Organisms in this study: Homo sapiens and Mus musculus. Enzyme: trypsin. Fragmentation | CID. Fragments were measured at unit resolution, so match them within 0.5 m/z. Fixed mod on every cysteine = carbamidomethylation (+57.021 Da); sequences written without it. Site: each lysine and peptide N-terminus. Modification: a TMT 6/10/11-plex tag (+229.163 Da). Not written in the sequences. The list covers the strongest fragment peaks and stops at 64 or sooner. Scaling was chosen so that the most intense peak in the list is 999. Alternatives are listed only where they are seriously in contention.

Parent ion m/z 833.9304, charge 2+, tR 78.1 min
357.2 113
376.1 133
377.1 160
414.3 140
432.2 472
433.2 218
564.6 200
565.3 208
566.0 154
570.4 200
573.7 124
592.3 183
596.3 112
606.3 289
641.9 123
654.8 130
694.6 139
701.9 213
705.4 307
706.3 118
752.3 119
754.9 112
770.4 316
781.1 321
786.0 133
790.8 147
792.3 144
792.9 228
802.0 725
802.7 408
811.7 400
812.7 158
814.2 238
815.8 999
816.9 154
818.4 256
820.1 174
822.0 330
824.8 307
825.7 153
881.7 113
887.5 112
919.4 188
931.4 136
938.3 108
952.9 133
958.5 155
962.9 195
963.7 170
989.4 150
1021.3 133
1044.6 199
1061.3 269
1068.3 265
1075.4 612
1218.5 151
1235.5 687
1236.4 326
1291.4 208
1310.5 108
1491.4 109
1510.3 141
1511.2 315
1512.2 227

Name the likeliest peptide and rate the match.
SDCPSWVTEK
How sure: 90%

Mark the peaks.
376.1: y1 | 432.2: b2 | 606.3: y3 | 705.4: y4 | 706.3: y4 isotope | 824.8: prec-18^2+ | 1061.3: b7 | 1075.4: y7 | 1218.5: y8-17 | 1235.5: y8 | 1236.4: y8 isotope | 1291.4: b9

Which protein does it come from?
MKIAA3013 protein (Scaf11, Q6ZPE9, Mus musculus), residues 1070 to 1079.

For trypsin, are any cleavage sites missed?
No missed cleavages.